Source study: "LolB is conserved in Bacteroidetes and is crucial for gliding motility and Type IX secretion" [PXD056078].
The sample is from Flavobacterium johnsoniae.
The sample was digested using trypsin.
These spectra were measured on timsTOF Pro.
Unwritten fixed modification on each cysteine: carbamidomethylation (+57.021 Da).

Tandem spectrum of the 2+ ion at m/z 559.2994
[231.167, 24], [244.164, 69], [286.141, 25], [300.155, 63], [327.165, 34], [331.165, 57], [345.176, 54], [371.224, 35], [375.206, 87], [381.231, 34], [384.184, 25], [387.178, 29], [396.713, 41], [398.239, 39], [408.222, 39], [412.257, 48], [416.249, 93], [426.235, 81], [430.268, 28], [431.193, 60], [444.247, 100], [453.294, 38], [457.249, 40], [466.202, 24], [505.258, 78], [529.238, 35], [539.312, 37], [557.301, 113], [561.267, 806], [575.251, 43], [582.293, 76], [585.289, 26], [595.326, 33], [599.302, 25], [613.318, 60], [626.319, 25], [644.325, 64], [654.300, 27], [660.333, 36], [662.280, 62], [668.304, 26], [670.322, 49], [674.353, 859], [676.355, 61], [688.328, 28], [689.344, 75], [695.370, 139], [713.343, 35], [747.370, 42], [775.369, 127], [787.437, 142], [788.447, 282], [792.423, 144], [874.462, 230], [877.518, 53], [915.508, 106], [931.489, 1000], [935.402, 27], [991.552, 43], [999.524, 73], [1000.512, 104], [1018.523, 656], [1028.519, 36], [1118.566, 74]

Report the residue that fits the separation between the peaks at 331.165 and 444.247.
The match is leucine or isoleucine (L/I): gap 113.082, residue mass 113.084.

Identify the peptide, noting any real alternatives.
VSGSLIGEMPK 0.99

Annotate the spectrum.
y2	244.164
int. IGE	300.155
b4	331.165
int. SGSL	345.176
y3	375.206
a5	416.249
b5-H2O	426.235
int. IGEM	431.193
b5	444.247
y9-H2O^2	457.249
b6-H2O	539.312
y5	561.267
y6	674.353
y7	787.437
y8	874.462
y9	931.489
y10-H2O	1000.512
y10	1018.523

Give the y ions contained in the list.
y2, y3, y5, y6, y7, y8, y9 and y10.

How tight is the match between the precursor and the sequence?
The m/z should be 559.2997 in theory, so the error is -0.6 ppm.

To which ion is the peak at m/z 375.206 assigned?
m/z: 375.206 | Ion: y3 | Description: the last 3 residues (MPK), charge 1+